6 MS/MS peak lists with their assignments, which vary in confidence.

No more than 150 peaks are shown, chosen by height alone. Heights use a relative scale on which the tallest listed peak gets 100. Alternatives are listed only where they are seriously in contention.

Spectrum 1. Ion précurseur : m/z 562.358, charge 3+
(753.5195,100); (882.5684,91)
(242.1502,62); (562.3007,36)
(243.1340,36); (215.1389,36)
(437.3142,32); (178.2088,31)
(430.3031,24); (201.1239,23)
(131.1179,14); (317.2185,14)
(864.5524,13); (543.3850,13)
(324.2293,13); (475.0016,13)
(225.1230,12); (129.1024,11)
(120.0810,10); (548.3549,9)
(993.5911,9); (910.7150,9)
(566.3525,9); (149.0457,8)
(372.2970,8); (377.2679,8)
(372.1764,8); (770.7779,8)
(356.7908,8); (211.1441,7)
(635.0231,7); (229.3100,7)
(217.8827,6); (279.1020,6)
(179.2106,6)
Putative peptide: unknown

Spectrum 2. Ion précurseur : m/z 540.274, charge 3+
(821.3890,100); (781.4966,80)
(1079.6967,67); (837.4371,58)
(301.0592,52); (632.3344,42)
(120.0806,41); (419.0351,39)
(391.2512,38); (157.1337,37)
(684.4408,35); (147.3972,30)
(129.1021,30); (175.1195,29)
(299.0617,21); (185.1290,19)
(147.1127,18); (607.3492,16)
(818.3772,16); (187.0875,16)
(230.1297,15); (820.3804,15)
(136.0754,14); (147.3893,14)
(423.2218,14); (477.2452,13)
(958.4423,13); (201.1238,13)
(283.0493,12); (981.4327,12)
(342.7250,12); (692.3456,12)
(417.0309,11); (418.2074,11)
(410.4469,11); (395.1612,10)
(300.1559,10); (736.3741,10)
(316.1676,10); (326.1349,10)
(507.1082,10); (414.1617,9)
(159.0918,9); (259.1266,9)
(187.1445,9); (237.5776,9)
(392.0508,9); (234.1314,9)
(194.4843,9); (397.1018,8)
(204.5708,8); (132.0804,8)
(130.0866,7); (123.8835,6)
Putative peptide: unknown

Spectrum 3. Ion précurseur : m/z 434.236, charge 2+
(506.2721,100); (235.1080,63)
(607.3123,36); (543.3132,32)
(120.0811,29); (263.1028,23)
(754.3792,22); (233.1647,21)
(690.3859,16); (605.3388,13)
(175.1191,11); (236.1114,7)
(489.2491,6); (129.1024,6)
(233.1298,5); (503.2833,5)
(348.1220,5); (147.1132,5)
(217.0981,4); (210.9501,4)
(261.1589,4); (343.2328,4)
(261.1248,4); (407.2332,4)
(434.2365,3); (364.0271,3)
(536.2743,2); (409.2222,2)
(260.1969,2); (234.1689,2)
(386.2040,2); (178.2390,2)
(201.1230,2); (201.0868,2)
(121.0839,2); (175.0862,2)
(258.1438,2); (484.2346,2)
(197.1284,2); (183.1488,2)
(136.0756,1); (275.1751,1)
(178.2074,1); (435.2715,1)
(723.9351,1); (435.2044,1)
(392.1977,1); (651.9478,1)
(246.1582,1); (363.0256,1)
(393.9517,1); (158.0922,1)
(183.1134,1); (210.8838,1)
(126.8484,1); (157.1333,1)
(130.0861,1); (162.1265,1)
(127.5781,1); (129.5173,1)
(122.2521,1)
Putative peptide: LFAEM[Oxidation]LK - 95%
Modified residues: oxidation on M5; Protein match: Transcriptional regulator ATRX homolog isoform X1 (LOC113495805, A0A7E5VQI4); Species: Trichoplusia ni
Labelled peaks:
147.1132 y1
260.1969 y2
407.2332 y3
536.2743 y4
607.3123 y5
754.3792 y6
261.1589 b2
129.1024 y1-H2O
130.0861 y1-NH3
343.2328 y3-CH4SO
543.3132 y5-CH4SO
690.3859 y6-CH4SO
233.1647 a2
434.2365 p^2
348.1220 int. AEM[Oxidation]
120.0811 imm(F)
121.0839 imm(F) 13C
234.1689 a2 13C

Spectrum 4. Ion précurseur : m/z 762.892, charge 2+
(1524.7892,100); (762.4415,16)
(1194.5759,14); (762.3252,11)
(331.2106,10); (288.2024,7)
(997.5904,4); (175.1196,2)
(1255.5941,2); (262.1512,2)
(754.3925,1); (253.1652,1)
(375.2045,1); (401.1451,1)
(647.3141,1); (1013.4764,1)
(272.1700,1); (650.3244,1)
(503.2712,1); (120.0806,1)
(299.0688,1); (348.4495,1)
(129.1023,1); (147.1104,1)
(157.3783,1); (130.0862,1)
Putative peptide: no reliable match

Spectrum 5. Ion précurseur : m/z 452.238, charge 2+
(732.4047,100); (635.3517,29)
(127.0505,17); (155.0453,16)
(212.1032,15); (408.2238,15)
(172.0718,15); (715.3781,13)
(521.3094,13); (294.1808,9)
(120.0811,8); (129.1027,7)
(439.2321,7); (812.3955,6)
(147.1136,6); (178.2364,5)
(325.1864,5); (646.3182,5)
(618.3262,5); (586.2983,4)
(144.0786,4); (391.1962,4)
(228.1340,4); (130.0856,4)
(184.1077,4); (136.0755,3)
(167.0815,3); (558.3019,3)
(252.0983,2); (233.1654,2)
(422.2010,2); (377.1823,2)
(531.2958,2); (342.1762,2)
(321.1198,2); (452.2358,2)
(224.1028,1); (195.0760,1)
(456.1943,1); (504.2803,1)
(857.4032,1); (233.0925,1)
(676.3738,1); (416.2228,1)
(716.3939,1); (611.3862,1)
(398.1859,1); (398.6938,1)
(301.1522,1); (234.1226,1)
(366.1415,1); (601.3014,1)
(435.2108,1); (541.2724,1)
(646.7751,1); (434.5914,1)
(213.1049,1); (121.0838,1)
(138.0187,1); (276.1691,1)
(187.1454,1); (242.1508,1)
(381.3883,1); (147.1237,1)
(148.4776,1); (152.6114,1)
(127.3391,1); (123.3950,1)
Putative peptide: GNPNINFK - 98%
Modified residues: none; Protein match: Regucalcin (LOC113500261, A0A7E5W7X7); Species: Trichoplusia ni
Labelled peaks:
147.1136 y1
294.1808 y2
408.2238 y3
521.3094 y4
635.3517 y5
732.4047 y6
172.0718 b2
129.1027 y1-H2O
130.0856 y1-NH3
276.1691 y2-H2O
391.1962 y3-NH3
504.2803 y4-NH3
618.3262 y5-NH3
715.3781 y6-NH3
155.0453 b2-NH3
252.0983 b3-NH3
366.1415 b4-NH3
144.0786 a2
452.2358 p^2
184.1077 int. NP-CO
212.1032 int. NP
228.1340 int. NI
325.1864 int. PNI
342.1762 int. NIN
439.2321 int. NPNI
586.2983 int. PNINF
120.0811 imm(F)
121.0838 imm(F) 13C
213.1049 int. NP 13C

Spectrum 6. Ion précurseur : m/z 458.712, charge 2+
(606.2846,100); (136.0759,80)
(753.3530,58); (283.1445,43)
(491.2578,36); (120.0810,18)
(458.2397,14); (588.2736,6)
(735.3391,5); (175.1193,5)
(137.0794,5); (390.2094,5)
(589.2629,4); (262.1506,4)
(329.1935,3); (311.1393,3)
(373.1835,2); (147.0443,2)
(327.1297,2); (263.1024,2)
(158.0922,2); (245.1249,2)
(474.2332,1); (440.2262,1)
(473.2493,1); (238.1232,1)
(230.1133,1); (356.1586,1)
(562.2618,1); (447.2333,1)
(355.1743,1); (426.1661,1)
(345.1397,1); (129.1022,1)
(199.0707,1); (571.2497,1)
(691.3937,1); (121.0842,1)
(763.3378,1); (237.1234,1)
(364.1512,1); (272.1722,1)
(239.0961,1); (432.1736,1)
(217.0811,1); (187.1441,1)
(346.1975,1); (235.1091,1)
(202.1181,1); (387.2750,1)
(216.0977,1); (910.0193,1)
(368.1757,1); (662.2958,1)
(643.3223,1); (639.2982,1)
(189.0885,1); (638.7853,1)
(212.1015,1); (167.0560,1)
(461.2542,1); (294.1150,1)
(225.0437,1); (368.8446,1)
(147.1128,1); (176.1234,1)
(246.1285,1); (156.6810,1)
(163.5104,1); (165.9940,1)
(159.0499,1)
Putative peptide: YFDTQSR - 98%
Modified residues: none; Protein match: Protein RCC2 homolog (LOC113506638, A0A7E5WWN6); Species: Trichoplusia ni
Labelled peaks:
175.1193 y1
262.1506 y2
390.2094 y3
491.2578 y4
606.2846 y5
753.3530 y6
311.1393 b2
426.1661 b3
158.0922 y1-NH3
245.1249 y2-NH3
373.1835 y3-NH3
473.2493 y4-H2O
474.2332 y4-NH3
588.2736 y5-H2O
589.2629 y5-NH3
735.3391 y6-H2O
368.1757 y6-H2O^2
283.1445 a2
189.0885 int. DT-CO
199.0707 int. DT-H2O
202.1181 int. TQ-CO
212.1015 int. TQ-H2O
216.0977 int. QS
217.0811 int. DT
230.1133 int. TQ
235.1091 int. FD-CO
263.1024 int. FD
327.1297 int. DTQ-H2O
345.1397 int. DTQ
364.1512 int. FDT
432.1736 int. DTQS
120.0810 imm(F)
136.0759 imm(Y)
121.0842 imm(F) 13C
137.0794 imm(Y) 13C
176.1234 y1 13C
246.1285 y2-NH3 13C

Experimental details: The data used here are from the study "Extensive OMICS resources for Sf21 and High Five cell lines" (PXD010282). Organisms in this study: Spodoptera frugiperda and Trichoplusia ni. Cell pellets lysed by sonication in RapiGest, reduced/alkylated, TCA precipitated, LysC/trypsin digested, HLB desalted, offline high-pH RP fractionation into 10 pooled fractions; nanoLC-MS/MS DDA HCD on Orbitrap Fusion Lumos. Cleavage enzyme: trypsin. Multiply charged fragments may be listed at their singly charged m/z, since the data were charge-deconvoluted.